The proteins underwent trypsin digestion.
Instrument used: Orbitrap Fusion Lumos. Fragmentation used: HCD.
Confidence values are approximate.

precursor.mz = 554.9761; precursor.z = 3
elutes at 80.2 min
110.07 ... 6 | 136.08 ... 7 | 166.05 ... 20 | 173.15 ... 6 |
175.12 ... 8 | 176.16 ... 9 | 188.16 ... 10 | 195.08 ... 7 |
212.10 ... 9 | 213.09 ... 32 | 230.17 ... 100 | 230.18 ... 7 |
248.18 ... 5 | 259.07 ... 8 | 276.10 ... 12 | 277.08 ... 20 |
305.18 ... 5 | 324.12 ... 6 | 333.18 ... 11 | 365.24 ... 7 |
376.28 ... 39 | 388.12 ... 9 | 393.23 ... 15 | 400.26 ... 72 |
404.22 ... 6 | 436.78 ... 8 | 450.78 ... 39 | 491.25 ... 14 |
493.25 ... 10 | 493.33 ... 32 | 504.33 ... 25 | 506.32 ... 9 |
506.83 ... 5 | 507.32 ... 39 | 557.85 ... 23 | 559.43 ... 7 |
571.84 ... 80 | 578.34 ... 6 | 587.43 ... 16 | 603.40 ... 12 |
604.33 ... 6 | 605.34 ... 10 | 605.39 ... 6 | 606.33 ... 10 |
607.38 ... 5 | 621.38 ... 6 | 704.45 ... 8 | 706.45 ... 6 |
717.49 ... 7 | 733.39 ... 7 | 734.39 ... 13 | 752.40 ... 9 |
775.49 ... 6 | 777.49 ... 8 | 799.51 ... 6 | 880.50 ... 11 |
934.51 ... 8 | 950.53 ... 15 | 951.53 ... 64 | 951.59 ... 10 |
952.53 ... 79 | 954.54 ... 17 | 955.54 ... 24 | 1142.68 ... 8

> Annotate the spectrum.
y1 = 166.05; b1 = 587.43; b3 = 799.51; b3(2+) = 400.26; b4(2+) = 450.78; b5(2+) = 507.32; b6 = 1142.68; b6(2+) = 571.84; b7(2+) = 621.38; y2-H2O = 276.10; y2-NH3 = 277.08; a1 = 559.43; cleaved tag = 230.17

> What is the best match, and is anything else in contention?
- (tmt)-K(tmt)PDTIEVQQM(ox) [0.99]

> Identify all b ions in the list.
b1, b3, b4, b5, b6 and b7.

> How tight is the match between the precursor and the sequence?
With a calculated m/z of 554.9761, the error comes to 0.0 ppm.